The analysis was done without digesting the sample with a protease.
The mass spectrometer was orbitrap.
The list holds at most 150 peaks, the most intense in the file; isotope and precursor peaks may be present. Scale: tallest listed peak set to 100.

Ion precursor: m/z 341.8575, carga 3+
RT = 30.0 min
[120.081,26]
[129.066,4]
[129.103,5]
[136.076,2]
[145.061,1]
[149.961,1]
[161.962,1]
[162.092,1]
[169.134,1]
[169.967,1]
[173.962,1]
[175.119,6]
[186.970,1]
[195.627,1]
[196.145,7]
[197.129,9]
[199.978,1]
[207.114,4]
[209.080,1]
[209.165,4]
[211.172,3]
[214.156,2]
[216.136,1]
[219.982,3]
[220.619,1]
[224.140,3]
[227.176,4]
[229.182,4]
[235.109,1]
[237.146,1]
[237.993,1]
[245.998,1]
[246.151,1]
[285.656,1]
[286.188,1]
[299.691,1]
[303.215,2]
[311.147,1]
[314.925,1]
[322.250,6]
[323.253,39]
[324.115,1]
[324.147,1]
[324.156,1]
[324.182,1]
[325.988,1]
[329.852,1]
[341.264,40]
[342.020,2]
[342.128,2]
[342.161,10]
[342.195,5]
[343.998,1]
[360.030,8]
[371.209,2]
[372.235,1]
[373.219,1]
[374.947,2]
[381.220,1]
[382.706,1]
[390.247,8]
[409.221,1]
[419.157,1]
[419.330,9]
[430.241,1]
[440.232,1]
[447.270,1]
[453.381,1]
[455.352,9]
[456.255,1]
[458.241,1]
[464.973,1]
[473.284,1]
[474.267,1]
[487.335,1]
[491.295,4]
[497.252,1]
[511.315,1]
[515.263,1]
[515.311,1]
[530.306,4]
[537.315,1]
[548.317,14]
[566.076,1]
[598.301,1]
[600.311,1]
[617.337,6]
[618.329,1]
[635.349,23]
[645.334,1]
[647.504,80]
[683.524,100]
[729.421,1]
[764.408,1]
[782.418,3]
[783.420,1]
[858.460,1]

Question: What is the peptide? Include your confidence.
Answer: QIFSGTSKR [high, 99%]

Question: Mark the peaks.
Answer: imm F = 120.08; y1 = 175.12; y3++ = 195.63; a2 = 214.16; b2-H2O = 224.14; y4-H2O++ = 237.15; y4++ = 246.15; y2-NH3 = 286.19; y2 = 303.22; b3-H2O = 371.21; y3-H2O = 372.24; y3-NH3 = 373.22; y7-H2O++ = 382.71; y3 = 390.25; b4-H2O = 458.24; y4-H2O = 473.28; y4-NH3 = 474.27; y4 = 491.30; b5-H2O = 515.26; y5-H2O = 530.31; y5 = 548.32; y6-H2O = 617.34; y6 = 635.35; y7-H2O = 764.41; y7 = 782.42; y7 M+1 = 783.42

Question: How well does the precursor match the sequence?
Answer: theoretical_mz=341.8576; error=-0.2 ppm.